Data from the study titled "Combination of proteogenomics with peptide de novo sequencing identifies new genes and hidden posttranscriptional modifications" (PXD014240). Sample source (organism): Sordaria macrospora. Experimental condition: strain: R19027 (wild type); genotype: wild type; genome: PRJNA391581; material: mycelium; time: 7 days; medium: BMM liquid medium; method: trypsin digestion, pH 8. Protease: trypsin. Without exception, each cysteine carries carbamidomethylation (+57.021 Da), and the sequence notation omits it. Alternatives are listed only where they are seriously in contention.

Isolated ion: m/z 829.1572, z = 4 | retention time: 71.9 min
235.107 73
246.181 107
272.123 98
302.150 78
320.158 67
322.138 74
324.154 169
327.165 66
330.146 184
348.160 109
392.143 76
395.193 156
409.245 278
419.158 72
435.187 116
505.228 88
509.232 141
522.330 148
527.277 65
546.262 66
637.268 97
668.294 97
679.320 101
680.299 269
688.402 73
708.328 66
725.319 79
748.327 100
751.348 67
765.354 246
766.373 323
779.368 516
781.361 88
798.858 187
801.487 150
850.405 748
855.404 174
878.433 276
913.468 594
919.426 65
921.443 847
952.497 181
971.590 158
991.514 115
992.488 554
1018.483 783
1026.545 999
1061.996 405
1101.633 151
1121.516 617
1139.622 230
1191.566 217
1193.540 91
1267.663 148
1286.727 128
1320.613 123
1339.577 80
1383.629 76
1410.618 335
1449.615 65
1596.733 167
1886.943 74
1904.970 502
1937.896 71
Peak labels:
  246.181 y2
  272.123 AAE internal
  324.154 PPE internal
  392.143 FED internal
  395.193 APPE internal
  409.245 y3
  419.158 AEAM[Oxidation] internal
  505.228 LFED internal
  509.232 PPEAN internal
  522.330 y4
  680.299 b6
  779.368 b7
  850.405 b8
  913.468 y7
  921.443 b9
  952.497 y16^2
  992.488 b10
  1026.545 y8
  1121.516 b11
  1139.622 y9
  1410.618 b14
  1886.943 y16-NH3
Peptide call: AHVNEEVAAAEAM[Oxidation]APPEANQQILFEDIYVK
Chance of being right: 90%
Elemental formula: C146H225N37O49S | Theoretical neutral mass: 3312.5973 Da | Bonds covered: 13 of 29 | Source protein: Pyruvate dehydrogenase E1 component subunit alpha, mitochondrial (SMACR_05316, A0A8S8ZWJ1) | Position in protein: 370-399 | Taxon: Sordaria macrospora | Precursor neutral mass: 3312.600 Da